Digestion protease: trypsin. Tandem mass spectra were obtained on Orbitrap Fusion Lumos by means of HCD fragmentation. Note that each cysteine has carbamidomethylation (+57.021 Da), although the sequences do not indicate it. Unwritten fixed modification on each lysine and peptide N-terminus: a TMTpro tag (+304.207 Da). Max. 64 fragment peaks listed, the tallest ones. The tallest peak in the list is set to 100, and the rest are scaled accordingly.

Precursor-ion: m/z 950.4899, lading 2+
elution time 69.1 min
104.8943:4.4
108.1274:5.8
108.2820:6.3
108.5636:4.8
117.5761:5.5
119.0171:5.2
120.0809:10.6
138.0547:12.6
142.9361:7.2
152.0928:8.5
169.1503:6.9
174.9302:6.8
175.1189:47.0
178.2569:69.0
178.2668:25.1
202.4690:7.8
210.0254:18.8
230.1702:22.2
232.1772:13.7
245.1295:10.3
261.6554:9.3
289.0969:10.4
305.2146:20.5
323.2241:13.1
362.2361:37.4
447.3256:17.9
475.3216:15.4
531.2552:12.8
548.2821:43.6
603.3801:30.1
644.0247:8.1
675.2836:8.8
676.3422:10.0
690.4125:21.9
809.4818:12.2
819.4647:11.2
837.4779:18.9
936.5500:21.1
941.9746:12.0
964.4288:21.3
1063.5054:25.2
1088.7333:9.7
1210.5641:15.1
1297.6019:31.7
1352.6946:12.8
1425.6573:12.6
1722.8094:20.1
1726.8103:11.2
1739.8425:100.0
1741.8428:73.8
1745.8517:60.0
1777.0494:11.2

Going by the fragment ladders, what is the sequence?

The precursor, m/z 950.4899 with charge state 2+, has neutral mass 1898.965 Da.

y ions read from the C-terminal end; the starting point is water plus a proton (19.018):
y1 175.1189: +156.1011 = R
y? 548.2821: +373.1632 = an unread stretch
y? 676.3422: +128.0601 = Q
y? 964.4288: +288.0866 = a gap that fits C(+57.02) + Q (order open)
y? 1063.5054: +99.0766 = V
y? 1210.5641: +147.0587 = F
y? 1297.6019: +87.0378 = S
y? 1425.6573: +128.0554 = Q
From: last y ion; to: whole peptide (MH+); difference: 474.32 = a gap that fits A + V, or G + L/I, after taking off the terminal +304.21 (order open)

Here is the b series, read from the N-terminus and starting from a proton (1.007):
b1 362.2361: +361.2288 = G with the terminal +304.21
b2 475.3216: +113.0855 = L/I
b3 603.3801: +128.0585 = Q
b4 690.4125: +87.0324 = S
b5 837.4779: +147.0654 = F
b6 936.5500: +99.0721 = V
b? 1352.6946: +416.1446 = an unread stretch

What the steps support is GLQSFV[288.0866 Da]Q[373.1632 Da]R; they leave the rest open. Each L may be isoleucine.

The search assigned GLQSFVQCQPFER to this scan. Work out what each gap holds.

QC(cam) accounts for the 288.0866 gap (calc. 288.089).
PFE accounts for the 373.1632 gap (calc. 373.164).
Peptide mass: 1898.963 Da (calculated).

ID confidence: 0.99
Fragment matches:
ion	m/z
y1+	175.1189
y4+	548.2821
b1+	362.2361
y10+	1297.6019
b3+	603.3801
y8+	1063.5054
b4+	690.4125
y7+	964.4288
b6+	936.5500
whole tag	305.2146
b5+	837.4779
a2+	447.3256
b2+	475.3216
y9+	1210.5641
y4-NH3+	531.2552
b9+	1352.6946
y11+	1425.6573
a5+	809.4818
prec-NH3++	941.9746
b5-H2O+	819.4647
immonium F	120.0809
QC internal	289.0969
PF internal	245.1295
y5+	676.3422